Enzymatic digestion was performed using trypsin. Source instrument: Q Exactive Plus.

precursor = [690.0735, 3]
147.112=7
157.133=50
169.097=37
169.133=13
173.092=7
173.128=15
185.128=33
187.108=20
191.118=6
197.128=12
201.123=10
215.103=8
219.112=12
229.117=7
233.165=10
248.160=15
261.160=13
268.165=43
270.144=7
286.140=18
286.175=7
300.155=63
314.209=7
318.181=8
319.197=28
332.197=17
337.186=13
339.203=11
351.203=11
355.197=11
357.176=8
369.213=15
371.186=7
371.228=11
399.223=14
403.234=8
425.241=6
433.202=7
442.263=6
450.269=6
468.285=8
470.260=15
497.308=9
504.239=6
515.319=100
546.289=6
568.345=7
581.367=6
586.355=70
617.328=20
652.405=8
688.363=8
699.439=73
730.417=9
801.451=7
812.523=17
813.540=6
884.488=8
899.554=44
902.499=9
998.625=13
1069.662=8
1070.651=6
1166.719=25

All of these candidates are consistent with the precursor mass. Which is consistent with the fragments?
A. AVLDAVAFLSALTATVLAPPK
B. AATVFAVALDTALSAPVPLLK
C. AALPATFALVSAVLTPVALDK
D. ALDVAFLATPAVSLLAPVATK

D
Ion matches (b and y): 3 for A, 1 for B, 1 for C and 19 for D.

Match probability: 99%
Interpreted peaks:
515.319 → y5
699.439 → y7
586.355 → y6
300.155 → b3
157.133 → a2
899.554 → y9
268.165 → internal-PAV
169.097 → internal-PA
185.128 → b2
319.197 → y3
1166.719 → y12
617.328 → b6
187.108 → internal-VS
286.140 → internal-DVA
332.197 → internal-AFL
812.523 → y8
248.160 → y2
369.213 → internal-TPAV
470.260 → b5
399.223 → b4
998.625 → y10
261.160 → internal-FL
169.133 → internal-PV-CO
197.128 → internal-PV
219.112 → internal-AF
355.197 → internal-PAVS
371.228 → a4
339.203 → internal-APVA
201.123 → y4-NH3 2+
233.165 → internal-FL-CO
730.417 → b7
497.308 → y5-H2O
902.499 → b9
1069.662 → y11
468.285 → internal-PAVSL
215.103 → internal-DV
403.234 → internal-AFLA
884.488 → b9-H2O
318.181 → internal-VAF
801.451 → b8
270.144 → internal-ATP
147.112 → y1
568.345 → y6-H2O
173.092 → internal-AT
229.117 → internal-LD
314.209 → internal-SLL
286.175 → internal-LAT
442.263 → a5
191.118 → internal-AF-CO
581.367 → internal-PAVSLL